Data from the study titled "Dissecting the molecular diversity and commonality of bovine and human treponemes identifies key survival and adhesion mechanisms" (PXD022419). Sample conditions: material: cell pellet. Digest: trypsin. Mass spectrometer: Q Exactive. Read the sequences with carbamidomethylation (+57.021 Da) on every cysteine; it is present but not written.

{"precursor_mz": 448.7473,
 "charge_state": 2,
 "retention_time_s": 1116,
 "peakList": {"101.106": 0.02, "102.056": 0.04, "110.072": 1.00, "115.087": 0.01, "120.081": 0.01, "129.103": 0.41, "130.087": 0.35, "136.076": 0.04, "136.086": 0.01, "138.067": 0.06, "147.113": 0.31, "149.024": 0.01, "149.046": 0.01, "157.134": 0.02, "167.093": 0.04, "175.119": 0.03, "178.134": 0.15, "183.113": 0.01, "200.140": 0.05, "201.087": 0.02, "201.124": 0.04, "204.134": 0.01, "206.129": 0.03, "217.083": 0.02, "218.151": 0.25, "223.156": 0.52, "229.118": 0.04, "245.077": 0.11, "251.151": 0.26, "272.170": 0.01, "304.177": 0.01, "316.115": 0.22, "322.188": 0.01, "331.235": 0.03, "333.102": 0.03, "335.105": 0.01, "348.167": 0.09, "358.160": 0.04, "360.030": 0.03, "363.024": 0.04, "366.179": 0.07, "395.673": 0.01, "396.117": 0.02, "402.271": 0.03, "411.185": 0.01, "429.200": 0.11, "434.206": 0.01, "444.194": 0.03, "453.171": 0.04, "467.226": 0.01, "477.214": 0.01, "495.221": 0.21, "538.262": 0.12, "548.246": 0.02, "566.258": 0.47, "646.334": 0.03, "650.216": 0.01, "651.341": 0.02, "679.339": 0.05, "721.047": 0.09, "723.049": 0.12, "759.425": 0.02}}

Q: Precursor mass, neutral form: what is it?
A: 895.480 Da = 2 × (m/z − 1.00728).

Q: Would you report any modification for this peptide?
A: The answer is no.

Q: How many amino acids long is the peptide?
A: 8 residues in total.

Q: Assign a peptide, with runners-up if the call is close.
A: HIDEAIAK, 99%

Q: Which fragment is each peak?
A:
Imm-H	110.072
a(2)	223.156
b(5)	566.258
y(1)-18	129.103
y(1)-17	130.087
y(1)	147.113
b(2)	251.151
y(2)	218.151
internal DEA	316.115
b(4)	495.221
a(5)	538.262
internal DE	245.077
internal IDEA	429.200
b(3)-18	348.167
b(3)	366.179
b(6)	679.339
y(2)-18	200.140
y(2)-17	201.124
internal IDE	358.160
internal ID	229.118
Imm-E	102.056
y(4)	402.271
y(3)	331.235
y(7)	759.425
Imm-K	101.106
internal DE-28	217.083
internal EA	201.087
b(5)-18	548.246
a(4)	467.226
b(4)-18	477.214

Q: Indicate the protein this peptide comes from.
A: Pleiotropic regulatory protein (HMPREF9195_00283, A0AA87NSC9, Treponema medium), residues 249 to 256.

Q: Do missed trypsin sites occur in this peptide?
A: None present.